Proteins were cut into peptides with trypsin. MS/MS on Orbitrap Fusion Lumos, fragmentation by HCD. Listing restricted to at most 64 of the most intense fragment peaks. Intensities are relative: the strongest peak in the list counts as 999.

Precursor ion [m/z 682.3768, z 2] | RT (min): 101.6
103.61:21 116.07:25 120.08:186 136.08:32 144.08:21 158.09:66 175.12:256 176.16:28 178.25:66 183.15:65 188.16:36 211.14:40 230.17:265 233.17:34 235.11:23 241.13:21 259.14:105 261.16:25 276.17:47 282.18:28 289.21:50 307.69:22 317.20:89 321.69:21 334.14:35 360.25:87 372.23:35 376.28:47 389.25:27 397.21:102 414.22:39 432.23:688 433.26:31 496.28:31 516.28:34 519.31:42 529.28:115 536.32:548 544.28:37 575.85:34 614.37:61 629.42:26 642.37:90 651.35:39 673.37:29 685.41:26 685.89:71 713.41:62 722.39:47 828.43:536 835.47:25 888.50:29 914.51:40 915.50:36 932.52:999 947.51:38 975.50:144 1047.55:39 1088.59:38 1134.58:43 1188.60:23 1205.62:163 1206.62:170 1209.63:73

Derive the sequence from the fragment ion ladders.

Precursor m/z 682.3768, charge 2+, neutral mass 1362.739 Da.

Take water plus a proton (19.018) as the start and read the y series from the C-terminus:
y1 175.12: +156.10 = R
y2 276.17: +101.05 = T
y3 389.25: +113.08 = L/I
y4 536.32: +147.07 = F
y5 651.35: +115.03 = D
y6 722.39: +71.04 = A
y7 835.47: +113.08 = L/I
y8 932.52: +97.05 = P
y9 1047.55: +115.03 = D
Last y ion to MH+: 316.20 = S with the terminal +229.16

The b-ion series, read from the N-terminus, with a start of 1.007 (one proton):
b1 317.20: +316.19 = S with the terminal +229.16
b2 432.23: +115.03 = D
b3 529.28: +97.05 = P
b4 642.37: +113.09 = L/I
b5 713.41: +71.04 = A
b6 828.43: +115.02 = D
b7 975.50: +147.07 = F
b8 1088.59: +113.09 = L/I
From the last b ion to the whole peptide (MH+, less water): 257.15 = a gap that may be R + T (this step gives no order)

Spectrum assigned to [+229.1629]-SDPIADFLTR (calc. 1362.735 Da). Telling L from I takes more than these masses.

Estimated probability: 0.99
Peak identities: 175.12 (y1), 276.17 (y2), 389.25 (y3), 536.32 (y4), 651.35 (y5), 722.39 (y6), 835.47 (y7), 932.52 (y8), 1047.55 (y9), 317.20 (b1), 432.23 (b2), 529.28 (b3), 642.37 (b4), 713.41 (b5), 828.43 (b6), 975.50 (b7), 1088.59 (b8), 158.09 (y1-NH3), 259.14 (y2-NH3), 372.23 (y3-NH3), 914.51 (y8-H2O), 915.50 (y8-NH3), 414.22 (b2-H2O), 289.21 (a1), 614.37 (a4), 685.41 (a5), 947.51 (a7), 673.37 (prec-H2O^2), 183.15 (internal PI-CO), 211.14 (internal PI), 233.17 (internal FL-CO), 261.16 (internal FL), 282.18 (internal PIA), 334.14 (internal ADF), 397.21 (internal DPIA), 544.28 (internal PIADF), 120.08 (immonium F), 230.17 (whole tag)